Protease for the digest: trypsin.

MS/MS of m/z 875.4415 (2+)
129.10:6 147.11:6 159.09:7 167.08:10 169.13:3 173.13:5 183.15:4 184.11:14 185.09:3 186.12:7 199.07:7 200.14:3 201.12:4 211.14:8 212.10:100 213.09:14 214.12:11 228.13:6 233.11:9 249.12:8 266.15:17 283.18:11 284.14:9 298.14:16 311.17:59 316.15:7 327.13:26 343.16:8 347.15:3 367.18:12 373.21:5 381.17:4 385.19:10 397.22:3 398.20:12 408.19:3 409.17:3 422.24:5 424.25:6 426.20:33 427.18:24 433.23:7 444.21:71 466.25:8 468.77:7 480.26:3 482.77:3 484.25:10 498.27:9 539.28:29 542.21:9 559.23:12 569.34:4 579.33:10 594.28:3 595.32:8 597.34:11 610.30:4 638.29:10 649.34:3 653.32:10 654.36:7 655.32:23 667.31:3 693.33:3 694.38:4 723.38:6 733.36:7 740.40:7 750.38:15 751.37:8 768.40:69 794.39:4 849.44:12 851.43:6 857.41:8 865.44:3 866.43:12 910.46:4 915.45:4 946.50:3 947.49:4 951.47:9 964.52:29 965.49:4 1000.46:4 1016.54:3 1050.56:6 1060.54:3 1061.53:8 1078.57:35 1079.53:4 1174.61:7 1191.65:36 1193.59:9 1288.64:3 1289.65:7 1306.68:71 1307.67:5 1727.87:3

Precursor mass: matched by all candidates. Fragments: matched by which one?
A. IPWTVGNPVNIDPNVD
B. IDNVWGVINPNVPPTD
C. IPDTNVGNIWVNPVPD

A fits best.

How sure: 99%
Peak annotations: y2 at 233.11, y3 at 347.15, y4 at 444.21, y5 at 559.23, b2 at 211.14, b3 at 397.22, b4 at 498.27, b5 at 597.34, b6 at 654.36, b7 at 768.40, b8 at 865.44, b9 at 964.52, b10 at 1078.57, b11 at 1191.65, b12 at 1306.68, y4-H2O at 426.20, y4-NH3 at 427.18, y5-NH3 at 542.21, b4-H2O at 480.26, b5-H2O at 579.33, b7-H2O at 750.38, b7-NH3 at 751.37, b9-H2O at 946.50, b9-NH3 at 947.49, b10-H2O at 1060.54, b10-NH3 at 1061.53, b11-NH3 at 1174.61, b12-NH3 at 1289.65, a2 at 183.15, p-H2O^2+ at 866.43, internal TV-CO at 173.13, internal NP-CO at 184.11, internal DP-CO at 185.09, internal VN-CO at 186.12, internal NI-CO at 200.14, internal TV at 201.12, internal NP at 212.10, internal DP at 213.09, internal VN at 214.12, internal NI at 228.13, internal PW at 284.14, internal NPV at 311.17, internal DPN at 327.13, internal NID at 343.16, internal PWT-H2O at 367.18, internal PWT at 385.19, internal PVNI at 424.25, internal PWTV at 484.25, internal PVNID at 539.28, internal PWTVGN at 655.32, immonium W at 159.09